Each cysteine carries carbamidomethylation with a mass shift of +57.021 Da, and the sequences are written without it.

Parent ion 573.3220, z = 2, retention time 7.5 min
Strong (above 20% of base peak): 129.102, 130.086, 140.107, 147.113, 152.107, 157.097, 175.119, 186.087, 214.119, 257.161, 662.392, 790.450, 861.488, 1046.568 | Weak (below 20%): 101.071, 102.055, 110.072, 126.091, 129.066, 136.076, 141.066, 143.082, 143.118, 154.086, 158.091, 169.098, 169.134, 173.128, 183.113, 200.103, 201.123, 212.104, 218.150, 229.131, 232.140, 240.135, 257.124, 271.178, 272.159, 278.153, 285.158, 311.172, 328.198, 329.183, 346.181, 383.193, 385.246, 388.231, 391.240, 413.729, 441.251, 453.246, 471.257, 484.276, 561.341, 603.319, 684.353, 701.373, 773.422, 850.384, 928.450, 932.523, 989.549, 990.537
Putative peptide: VGGAAQTK(ac)IMK (high, 90%)
Mods: acetylation on K8 | Formula: C49H88N14O15S | Calculated mass: 1144.6274 Da | Precursor mass error: +1.8 ppm | Matched intensity: 57% | Cleavages seen: 10 of 10 | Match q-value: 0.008 | Precursor neutral mass: 1144.629 Da | Residues whose order the peaks leave open: none
Fragment annotation: 101.071 imm(Q); 126.091 imm(K(ac)-NH3); 129.066 int. GA; 129.102 a(2); 130.086 y(1)-NH3; 143.082 int. AA; 143.118 imm(K(ac)); 147.113 y(1); 157.097 b(2); 186.087 int. GGA; 200.103 int. AQ; 214.119 b(3); 257.124 int. GGAA; 257.161 a(4); 272.159 int. TK(ac); 278.153 y(2); 285.158 b(4); 385.246 int. TK(ac)I; 391.240 y(3); 471.257 int. AQTK(ac); 561.341 y(4); 662.392 y(5); 773.422 y(6)-NH3; 790.450 y(6); 861.488 y(7); 932.523 y(8); 989.549 y(9); 1046.568 y(10)

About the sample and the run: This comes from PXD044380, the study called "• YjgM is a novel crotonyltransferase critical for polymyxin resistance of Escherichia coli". Organism(s): Escherichia coli. The digestion used trypsin. Instrument: Q Exactive (fragmentation by HCD).